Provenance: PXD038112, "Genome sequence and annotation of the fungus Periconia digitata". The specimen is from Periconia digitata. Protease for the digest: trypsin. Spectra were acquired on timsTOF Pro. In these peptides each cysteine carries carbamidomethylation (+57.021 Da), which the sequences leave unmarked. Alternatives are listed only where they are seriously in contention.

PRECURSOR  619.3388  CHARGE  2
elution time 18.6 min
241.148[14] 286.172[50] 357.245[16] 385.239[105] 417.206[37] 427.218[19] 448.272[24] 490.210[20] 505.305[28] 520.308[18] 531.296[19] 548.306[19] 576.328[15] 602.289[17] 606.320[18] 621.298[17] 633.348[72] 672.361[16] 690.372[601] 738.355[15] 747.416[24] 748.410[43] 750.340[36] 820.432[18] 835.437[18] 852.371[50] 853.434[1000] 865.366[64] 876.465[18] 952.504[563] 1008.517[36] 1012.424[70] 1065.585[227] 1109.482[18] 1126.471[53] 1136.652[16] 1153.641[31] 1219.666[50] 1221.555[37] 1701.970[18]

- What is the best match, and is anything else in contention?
  TAIVYGGAGTISK, 0.99

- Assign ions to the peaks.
  286.172 → b3
357.245 → a4
385.239 → b4
427.218 → y9 2+
448.272 → y4
505.305 → y5
520.308 → a5
548.306 → b5
576.328 → y6
633.348 → y7
672.361 → y8-H2O
690.372 → y8
835.437 → y9-H2O
853.434 → y9
952.504 → y10
1065.585 → y11
1136.652 → y12